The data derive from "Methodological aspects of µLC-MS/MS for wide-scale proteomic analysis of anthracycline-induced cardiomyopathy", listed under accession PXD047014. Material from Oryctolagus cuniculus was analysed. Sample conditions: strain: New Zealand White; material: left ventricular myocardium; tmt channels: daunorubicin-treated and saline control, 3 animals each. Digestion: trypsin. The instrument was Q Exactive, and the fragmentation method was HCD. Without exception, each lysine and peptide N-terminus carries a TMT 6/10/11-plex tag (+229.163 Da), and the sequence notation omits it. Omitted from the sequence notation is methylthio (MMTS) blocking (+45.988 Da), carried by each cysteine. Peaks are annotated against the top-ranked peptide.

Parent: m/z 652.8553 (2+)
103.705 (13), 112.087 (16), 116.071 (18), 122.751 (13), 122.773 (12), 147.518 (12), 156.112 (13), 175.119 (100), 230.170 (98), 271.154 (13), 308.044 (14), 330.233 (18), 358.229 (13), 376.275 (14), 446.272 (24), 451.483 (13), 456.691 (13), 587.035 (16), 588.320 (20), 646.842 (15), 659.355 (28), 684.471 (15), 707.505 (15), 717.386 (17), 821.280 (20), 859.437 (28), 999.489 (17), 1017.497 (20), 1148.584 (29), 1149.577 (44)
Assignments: 175.119 (y1), 446.272 (y4), 717.386 (y7), 358.229 (b1), 588.320 (b3), 659.355 (b4), 859.437 (b6), 1017.497 (b8), 999.489 (b8-H2O), 330.233 (a1), 112.087 (imm. R-NH3), 230.170 (cleaved tag)
Call: QETAAEGTLR 99%
Chemical formula: C51[13C]4H94N15[15N]O20 | Mass error: +2.0 ppm | Matched intensity: 57% | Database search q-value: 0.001 | Protein: Xin actin binding repeat containing 1 (XIRP1, G1U037) | Location: 628-637 | Organism: Oryctolagus cuniculus | Neutral mass: 1303.696 Da | Stretches of unproven order: E2-T3, A5-E6, G7-T8